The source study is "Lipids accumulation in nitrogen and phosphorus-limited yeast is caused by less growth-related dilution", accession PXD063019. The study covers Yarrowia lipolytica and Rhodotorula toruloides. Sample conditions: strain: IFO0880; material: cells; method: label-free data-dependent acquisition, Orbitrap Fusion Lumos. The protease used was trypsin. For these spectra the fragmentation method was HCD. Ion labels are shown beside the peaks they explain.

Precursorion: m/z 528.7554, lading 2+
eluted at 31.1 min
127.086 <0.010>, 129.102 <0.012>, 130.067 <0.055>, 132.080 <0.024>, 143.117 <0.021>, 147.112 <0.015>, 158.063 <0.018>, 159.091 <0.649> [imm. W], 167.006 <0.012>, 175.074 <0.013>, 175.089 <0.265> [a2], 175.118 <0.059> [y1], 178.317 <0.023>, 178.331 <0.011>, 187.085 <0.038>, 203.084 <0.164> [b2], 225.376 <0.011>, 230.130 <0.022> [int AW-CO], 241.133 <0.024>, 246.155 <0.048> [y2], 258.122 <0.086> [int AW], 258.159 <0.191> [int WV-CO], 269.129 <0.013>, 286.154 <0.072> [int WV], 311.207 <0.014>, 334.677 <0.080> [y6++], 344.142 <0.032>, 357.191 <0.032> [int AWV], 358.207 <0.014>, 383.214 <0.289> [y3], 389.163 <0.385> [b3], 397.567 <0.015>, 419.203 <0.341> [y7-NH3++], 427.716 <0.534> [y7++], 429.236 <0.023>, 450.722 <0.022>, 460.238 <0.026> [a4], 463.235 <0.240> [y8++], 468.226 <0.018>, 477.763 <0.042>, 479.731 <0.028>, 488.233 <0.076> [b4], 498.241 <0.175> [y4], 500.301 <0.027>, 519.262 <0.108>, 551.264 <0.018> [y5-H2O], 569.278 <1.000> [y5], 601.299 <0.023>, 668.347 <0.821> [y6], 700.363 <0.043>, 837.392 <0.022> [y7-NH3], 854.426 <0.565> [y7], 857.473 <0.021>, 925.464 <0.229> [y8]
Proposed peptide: MAWVADHAR
Match probability: 0.99
Molecular formula: C46H69N15O12S
Mass error: -0.8 ppm
Share of listed intensity explained: 90%
Backbone bonds with an ion: 8 of 8